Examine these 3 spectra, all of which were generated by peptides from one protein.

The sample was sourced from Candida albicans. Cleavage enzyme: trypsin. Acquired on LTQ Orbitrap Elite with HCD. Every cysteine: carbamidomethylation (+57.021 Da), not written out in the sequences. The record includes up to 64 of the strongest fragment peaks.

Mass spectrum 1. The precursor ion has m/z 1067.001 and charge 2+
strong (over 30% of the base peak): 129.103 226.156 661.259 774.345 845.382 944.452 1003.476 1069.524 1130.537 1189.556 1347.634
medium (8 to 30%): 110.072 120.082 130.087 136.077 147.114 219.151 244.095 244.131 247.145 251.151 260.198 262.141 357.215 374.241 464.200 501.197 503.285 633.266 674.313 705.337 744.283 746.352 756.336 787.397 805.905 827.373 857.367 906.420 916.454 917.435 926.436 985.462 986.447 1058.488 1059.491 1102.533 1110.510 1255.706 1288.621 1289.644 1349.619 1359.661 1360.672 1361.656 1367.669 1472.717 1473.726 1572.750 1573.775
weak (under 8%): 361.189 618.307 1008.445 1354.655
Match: YSTGDHLAVWPSNSDENIK
Certainty: 99%
Fragment matches:
ion	m/z
y(1)	147.11
y(2)	260.20
y(3)	374.24
y(4)	503.29
y(5)	618.31
y(6)	705.34
y(8)	906.42
y(9)	1003.48
y(10)	1189.56
y(11)	1288.62
y(12)	1359.66
y(18)^2+	985.46
b(6)	661.26
b(7)	774.35
b(8)	845.38
b(9)	944.45
b(10)	1130.54
y(1)-H2O	129.10
y(1)-NH3	130.09
y(3)-NH3	357.22
y(9)-NH3	986.45
b(7)-H2O	756.34
b(8)-H2O	827.37
b(9)-H2O	926.44
a(6)	633.27
a(7)	746.35
a(9)	916.45
a(10)	1102.53
parent-NH3^2+	1058.49
int. EN	244.10
int. HL	251.15
int. PSNSD	501.20
Imm-H	110.07
Imm-Y	136.08
y(12) 13C	1360.67
Probable co-eluting peptide: VFNETDKEFLSNAEPKPIEEEASKSDDK [z=3] - b(2) 247.15, y(2) 262.14, b(3) 361.19, y(4) 464.20, b(9) 1110.51, y(12) 1347.63

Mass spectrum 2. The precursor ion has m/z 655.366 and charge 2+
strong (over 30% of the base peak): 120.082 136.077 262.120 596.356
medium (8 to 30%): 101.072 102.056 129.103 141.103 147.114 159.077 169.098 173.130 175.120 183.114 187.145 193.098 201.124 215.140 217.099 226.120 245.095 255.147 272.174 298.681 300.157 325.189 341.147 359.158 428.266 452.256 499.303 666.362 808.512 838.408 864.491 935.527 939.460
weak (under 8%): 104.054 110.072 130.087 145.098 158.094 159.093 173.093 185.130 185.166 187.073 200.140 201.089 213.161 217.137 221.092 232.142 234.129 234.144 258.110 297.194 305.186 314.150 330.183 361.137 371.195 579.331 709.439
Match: FNIADALLFASK
Certainty: 99%
Fragment matches:
ion	m/z
y(1)	147.11
y(2)	234.14
y(3)	305.19
y(4)	452.26
y(8)	864.49
y(9)	935.53
b(2)	262.12
y(1)-H2O	129.10
y(1)-NH3	130.09
b(2)-NH3	245.10
a(2)	234.13
int. ADA	258.11
int. IAD	300.16
int. IADA	371.20
Imm-F	120.08

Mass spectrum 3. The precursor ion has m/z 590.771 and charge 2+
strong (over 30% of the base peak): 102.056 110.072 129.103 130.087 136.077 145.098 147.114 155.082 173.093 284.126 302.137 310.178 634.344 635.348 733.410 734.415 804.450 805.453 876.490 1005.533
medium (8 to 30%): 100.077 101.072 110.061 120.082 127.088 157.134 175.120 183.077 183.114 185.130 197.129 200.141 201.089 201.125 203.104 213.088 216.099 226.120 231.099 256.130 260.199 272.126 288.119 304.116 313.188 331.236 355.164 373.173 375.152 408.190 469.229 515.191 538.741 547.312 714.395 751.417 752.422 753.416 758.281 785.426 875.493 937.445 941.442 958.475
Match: NEHDDFLYK
Certainty: 99%
Fragment matches:
ion	m/z
y(1)	147.11
y(2)	310.18
y(7)	937.45
y(7)^2+	469.23
b(6)	758.28
y(1)-H2O	129.10
y(1)-NH3	130.09
a(2)	216.10
Imm-E	102.06
Imm-H	110.07
Imm-F	120.08
Imm-Y	136.08

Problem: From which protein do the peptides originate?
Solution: NADPH--cytochrome P450 reductase (NCP1, A0A1D8PLR7).

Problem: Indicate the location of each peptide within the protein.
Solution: YSTGDHLAVWPSNSDENIK (299-317), FNIADALLFASK (406-417), NEHDDFLYK (570-578).

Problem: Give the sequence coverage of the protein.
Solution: 6% of the sequence (40 out of 680 residues).